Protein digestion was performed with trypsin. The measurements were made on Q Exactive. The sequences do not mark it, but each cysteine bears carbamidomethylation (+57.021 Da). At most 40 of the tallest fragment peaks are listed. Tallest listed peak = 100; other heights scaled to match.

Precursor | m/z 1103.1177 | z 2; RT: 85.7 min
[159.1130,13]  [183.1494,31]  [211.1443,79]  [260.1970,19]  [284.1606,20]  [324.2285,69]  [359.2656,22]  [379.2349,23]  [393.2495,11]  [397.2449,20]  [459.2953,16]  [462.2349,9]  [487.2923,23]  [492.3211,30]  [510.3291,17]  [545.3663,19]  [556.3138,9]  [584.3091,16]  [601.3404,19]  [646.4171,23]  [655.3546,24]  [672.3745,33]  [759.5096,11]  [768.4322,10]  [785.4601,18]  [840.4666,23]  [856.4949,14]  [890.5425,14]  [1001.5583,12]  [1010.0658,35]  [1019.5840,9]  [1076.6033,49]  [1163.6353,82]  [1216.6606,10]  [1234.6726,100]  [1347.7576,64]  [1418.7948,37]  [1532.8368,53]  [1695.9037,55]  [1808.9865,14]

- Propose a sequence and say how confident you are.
  SVPLLYNALASGEMLTSVVLK 99%

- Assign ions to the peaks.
  y2 +LK = 260.1970, y3 +V = 359.2656, y5 +SV = 545.3663, y6 +T = 646.4171, y8 +ML = 890.5425, y9 +E = 1019.5840, y10 +G = 1076.6033, y11 +S = 1163.6353, y12 +A = 1234.6726, y13 +L = 1347.7576, y14 +A = 1418.7948, y15 +N = 1532.8368, y16 +Y = 1695.9037, y17 +L = 1808.9865, y19++ +PL = 1010.0658, b3 +SVP = 284.1606, b4 +L = 397.2449, b5 +L = 510.3291, y12-H2O = 1216.6606, b4-H2O = 379.2349, b5-H2O = 492.3211, b8-H2O = 840.4666, a2 = 159.1130, int. PL-CO = 183.1494, int. PL = 211.1443, int. PLL = 324.2285, int. LYNA = 462.2349, int. PLLY = 487.2923, int. PLLYN = 601.3404, int. PLLYNA = 672.3745

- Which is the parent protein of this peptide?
  Type VI secretion system tube protein Hcp (hcp, A0A6L9JS77), residues 77 to 97.

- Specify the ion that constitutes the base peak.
  m/z 1234.6726 corresponds to y12, i.e. the last 12 residues (ASGEMLTSVVLK), charge 1+.

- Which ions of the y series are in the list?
  y2, y3, y5, y6, y8, y9, y10, y11, y12, y13, y14, y15, y16, y17 and y19.

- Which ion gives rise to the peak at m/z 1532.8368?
  The identity of the m/z 1532.8368 peak is y15: the last 15 residues (NALASGEMLTSVVLK), charge 1+.